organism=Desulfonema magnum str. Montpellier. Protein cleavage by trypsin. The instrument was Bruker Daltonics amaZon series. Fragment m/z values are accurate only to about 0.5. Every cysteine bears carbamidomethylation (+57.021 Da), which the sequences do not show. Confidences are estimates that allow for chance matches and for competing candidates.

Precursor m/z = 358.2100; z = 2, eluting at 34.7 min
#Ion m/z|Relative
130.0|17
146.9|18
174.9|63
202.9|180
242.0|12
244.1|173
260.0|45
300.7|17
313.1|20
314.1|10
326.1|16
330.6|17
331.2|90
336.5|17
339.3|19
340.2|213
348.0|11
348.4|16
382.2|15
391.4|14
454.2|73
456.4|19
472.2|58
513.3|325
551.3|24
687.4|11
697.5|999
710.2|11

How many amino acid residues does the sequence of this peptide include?
Residues: 7.

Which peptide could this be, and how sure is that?
DSGVLPK
Certainty: near certain
Could also be: none

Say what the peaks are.
174.9	a2
202.9	b2
244.1	y2
260.0	b3
331.2	a4
340.2	y3-NH3
454.2	b5-H2O
472.2	b5
513.3	y5
551.3	b6-H2O

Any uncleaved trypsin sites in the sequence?
None present.

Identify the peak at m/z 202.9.
What appears at m/z 202.9 is b2, namely the first 2 residues (DS), charge 1+.